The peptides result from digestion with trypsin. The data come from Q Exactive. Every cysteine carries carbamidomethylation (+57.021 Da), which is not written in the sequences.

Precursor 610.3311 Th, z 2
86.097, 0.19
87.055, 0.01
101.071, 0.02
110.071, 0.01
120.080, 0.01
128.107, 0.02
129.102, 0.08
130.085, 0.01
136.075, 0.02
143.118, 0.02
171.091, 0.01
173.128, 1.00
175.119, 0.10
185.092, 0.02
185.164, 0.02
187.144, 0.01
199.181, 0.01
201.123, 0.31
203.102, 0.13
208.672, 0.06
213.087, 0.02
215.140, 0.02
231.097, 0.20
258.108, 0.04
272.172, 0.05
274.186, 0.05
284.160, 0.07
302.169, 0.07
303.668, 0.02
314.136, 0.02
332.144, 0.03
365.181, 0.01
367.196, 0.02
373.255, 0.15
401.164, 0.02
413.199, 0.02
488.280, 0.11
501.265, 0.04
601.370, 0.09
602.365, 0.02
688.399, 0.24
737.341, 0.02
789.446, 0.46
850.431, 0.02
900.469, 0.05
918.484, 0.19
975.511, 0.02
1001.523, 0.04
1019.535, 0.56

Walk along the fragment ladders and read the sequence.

Neutral precursor mass: 1218.648 Da, from m/z 610.3311 at charge 2+.

The y series goes from the C-terminus, and its starting value is water plus a proton (19.018):
y1 175.119: +156.101 = R
y2 274.186: +99.067 = V
y3 373.255: +99.069 = V
y4 488.280: +115.025 = D
y5 601.370: +113.090 = L/I
y6 688.399: +87.029 = S
y7 789.446: +101.047 = T
y8 918.484: +129.038 = E
y9 1019.535: +101.051 = T
Final y -> MH+: 200.12 = a mass that would fit L/I + S, or T + V

b ladder as read from the N-terminus, with a proton (1.007) as the base:
b2 201.123: +200.116 = a mass that would fit L/I + S, or T + V
b3 302.169: +101.046 = T

Result: {200.116}TETSLDVVR, incomplete where a mass is shown. L stands for leucine or isoleucine, which have the same mass.

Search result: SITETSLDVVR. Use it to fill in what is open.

Gap 200.116 -> SI (200.116)
Peptide mass: 1218.646 Da (calculated).

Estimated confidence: 99%
Marked peaks:
mz,ion
86.097,immonium L/I
173.128,a2
175.119,y1
187.144,internal IT-CO
201.123,b2
203.102,internal TE-CO
213.087,internal TE-H2O
215.140,internal IT
231.097,internal TE
274.186,y2
284.160,b3-H2O
302.169,b3
314.136,internal TET-H2O
332.144,internal TET
373.255,y3
413.199,b4-H2O
488.280,y4
501.265,y9-H2O²⁺
601.370,y5
688.399,y6
789.446,y7
900.469,y8-H2O
918.484,y8
1001.523,y9-H2O
1019.535,y9